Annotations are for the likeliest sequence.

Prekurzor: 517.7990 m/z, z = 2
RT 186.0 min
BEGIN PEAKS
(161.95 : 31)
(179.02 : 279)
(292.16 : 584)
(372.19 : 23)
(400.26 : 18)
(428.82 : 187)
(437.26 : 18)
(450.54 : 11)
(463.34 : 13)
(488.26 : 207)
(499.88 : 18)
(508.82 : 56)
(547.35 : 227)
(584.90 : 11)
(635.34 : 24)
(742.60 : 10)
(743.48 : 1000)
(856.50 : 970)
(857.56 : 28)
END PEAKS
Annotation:
mz,ion
179.02,y1 +C[Carbamidomethyl]
292.16,y2 +L
488.26,y4 +PV
635.34,y5 +F
400.26,b2 +[TMT6plex]-GI
547.35,b3 +F
743.48,b5 +PV
856.50,b6 +L
161.95,y1-NH3
372.19,a2
508.82,p-H2O²⁺
857.56,b6 M+1
Match: [TMT6plex]-GIFPVLC[Carbamidomethyl]
Estimated confidence: 98%
Alternative assignments: n/a
Mods: a TMT 6/10/11-plex tag on the N-terminus and carbamidomethylation on C7 | Precursor mass error: +0.1 ppm | Share of listed intensity explained: 93% | Specificity: one end was not made by the enzyme

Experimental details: The sample derives from Homo sapiens. Sample conditions: run type: fraction series; strain: Jurkat; material: cells; health: T-cell acute lymphoblastic leukemia cell line; time: 4 hours; tmt channels: vehicle (DMSO) x3, ALV1 1 µM, ALV2 1 µM; fraction: 1. Proteins were digested with trypsin. Spectra from Orbitrap Fusion Lumos, fragmentation method CID. Fragment tolerance: 0.5 m/z.